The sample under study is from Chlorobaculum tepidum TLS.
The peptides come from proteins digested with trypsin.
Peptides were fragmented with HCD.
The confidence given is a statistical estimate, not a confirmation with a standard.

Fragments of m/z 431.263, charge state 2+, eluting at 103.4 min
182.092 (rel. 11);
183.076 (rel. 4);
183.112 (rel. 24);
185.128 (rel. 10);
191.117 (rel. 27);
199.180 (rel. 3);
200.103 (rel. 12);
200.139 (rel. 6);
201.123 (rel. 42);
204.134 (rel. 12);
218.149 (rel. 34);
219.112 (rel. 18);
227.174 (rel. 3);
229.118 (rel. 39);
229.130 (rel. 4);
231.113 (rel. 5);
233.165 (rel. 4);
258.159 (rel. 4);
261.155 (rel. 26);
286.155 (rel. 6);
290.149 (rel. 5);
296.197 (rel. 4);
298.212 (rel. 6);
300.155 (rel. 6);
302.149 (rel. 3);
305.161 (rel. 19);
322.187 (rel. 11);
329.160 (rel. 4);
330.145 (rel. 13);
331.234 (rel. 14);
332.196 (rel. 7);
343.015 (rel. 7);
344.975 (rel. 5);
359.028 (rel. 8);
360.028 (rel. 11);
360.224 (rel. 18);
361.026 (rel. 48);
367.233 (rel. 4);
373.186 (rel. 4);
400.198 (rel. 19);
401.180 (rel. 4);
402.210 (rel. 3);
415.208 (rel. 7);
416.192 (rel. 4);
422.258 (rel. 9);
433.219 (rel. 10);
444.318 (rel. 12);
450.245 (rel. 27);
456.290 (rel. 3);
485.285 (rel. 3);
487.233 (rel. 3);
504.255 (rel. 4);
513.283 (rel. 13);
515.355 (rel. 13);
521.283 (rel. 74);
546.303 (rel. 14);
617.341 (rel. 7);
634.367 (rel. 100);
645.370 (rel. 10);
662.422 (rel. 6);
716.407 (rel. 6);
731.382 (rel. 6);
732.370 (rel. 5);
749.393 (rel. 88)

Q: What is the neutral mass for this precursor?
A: It comes to 860.511 Da, via (m/z − 1.00728) × 2.

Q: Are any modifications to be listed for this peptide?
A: No.

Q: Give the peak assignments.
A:
y2 218.15
y3 331.23
y4 444.32
y5 515.36
y6 662.42
y7 2+ 367.23
b2 200.10
y2-H2O 200.14
y2-NH3 201.12
b2-H2O 182.09
b2-NH3 183.08
b3-H2O 329.16
b3-NH3 330.15
b4-H2O 400.20
b4-NH3 401.18
b5-H2O 513.28
precursor-H2O 2+ 422.26
internal AFA 290.15
internal ALL 298.21
internal FAL 332.20

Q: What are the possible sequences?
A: QAFALLAK [99%]
Another precursor seems to contribute: LDLAQFR [z=2] - b2 229.12, y2 322.19, y3 450.25, y4 521.28, y5 634.37, y6 749.39